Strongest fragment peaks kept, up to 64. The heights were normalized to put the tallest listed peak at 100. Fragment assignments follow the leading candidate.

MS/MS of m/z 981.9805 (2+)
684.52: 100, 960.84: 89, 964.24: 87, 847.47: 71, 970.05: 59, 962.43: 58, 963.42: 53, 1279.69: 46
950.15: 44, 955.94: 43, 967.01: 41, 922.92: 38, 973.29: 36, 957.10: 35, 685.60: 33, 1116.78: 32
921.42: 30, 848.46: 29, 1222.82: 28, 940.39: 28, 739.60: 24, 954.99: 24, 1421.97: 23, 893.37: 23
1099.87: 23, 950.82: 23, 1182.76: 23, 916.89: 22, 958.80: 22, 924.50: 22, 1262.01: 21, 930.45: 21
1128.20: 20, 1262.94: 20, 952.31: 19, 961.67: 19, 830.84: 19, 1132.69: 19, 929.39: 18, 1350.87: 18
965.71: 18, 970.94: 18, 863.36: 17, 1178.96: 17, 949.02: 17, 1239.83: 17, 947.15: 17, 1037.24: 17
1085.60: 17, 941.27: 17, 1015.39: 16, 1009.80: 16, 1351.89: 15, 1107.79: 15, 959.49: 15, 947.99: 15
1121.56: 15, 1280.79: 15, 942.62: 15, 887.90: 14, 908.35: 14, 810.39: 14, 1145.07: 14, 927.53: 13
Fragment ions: y6+ = 684.52; y7+ +Y = 847.47; y8+ +L = 960.84; y9+ +F = 1107.79; y10+ +D = 1222.82; y11+ +Q = 1350.87; y12+ +A = 1421.97; b10+ = 1116.78; b11+ +Y = 1279.69; prec-H2O++ = 973.29; y6+ isotope = 685.60; y7+ isotope = 848.46; y8+ isotope = 961.67; b11+ isotope = 1280.79; y11+ isotope = 1351.89
Proposed peptides:
#1 QGDIQAQDFLYPNQTPK, 0.90
Modified residues: none; Monoisotopic mass: 1961.9483 Da; Precursor error: -0.9 ppm; Intensity explained: 32%; Bond coverage: 7 of 16; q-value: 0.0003; Order not fixed by the main ion series: Q1-Q5, P12-K17

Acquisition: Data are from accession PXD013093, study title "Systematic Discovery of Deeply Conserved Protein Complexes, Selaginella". Organism: Selaginella moellendorffii. The peptides come from proteins digested with trypsin. Spectra were acquired on Orbitrap Fusion Lumos. Fragment tolerance: 0.5 m/z.